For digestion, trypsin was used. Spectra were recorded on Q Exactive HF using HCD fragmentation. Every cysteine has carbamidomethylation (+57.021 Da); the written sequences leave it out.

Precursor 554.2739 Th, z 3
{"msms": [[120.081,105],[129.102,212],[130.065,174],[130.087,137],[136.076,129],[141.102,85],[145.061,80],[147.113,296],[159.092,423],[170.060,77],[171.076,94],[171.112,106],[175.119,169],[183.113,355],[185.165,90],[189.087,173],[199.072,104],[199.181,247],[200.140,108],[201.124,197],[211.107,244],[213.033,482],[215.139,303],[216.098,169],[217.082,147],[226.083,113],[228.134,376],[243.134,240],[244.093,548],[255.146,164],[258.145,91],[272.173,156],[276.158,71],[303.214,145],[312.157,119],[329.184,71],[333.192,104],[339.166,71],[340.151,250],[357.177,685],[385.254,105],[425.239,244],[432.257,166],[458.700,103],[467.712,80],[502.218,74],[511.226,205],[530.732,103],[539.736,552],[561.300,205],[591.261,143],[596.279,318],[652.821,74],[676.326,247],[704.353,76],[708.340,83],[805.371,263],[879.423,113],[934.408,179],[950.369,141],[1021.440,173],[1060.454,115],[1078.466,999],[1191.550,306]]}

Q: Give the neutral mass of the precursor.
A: Result 1659.800 Da; calc: (m/z − 1.00728) × 3.

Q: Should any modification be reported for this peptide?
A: No reportable modification.

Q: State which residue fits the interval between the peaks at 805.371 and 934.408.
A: Observed 129.037, residue mass 129.043, matched to glutamate (E).

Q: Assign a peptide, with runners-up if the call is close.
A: INELIGSEEDEERK
Confidence: 99%
Alternative assignments: none

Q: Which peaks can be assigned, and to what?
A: y9 at 1078.47, b3 at 357.18, y9++ at 539.74, int NE at 244.09, b2 at 228.13, y10++ at 596.28, y10 at 1191.55, int EL-CO at 215.14, y1 at 147.11, y6 at 805.37, b3-NH3 at 340.15, y5 at 676.33, b2-NH3 at 211.11, int EL at 243.13, y1-H2O at 129.10, y4 at 561.30, y8++ at 511.23, y7 at 934.41, int SE-CO at 189.09, y8 at 1021.44, int NE-CO at 216.10, y3 at 432.26, int SE at 217.08, y2 at 303.21, y1-NH3 at 130.09, y9-H2O at 1060.45, int NE-H2O at 226.08, a2 at 200.14, int IG at 171.11, int SE-H2O at 199.07, y7-H2O++ at 458.70, y9-H2O++ at 530.73, int IGS at 258.15, y12-H2O++ at 708.34, y7++ at 467.71, int GS at 145.06, y8-H2O++ at 502.22, y11++ at 652.82, a3 at 329.18, b3-H2O at 339.17

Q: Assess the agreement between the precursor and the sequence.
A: m/z (calc) = 554.2723; error = +2.8 ppm.

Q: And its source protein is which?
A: Mitochondrial import receptor subunit tomm-70 (tomm-70, Q02335, Caenorhabditis elegans), residues 281 to 294.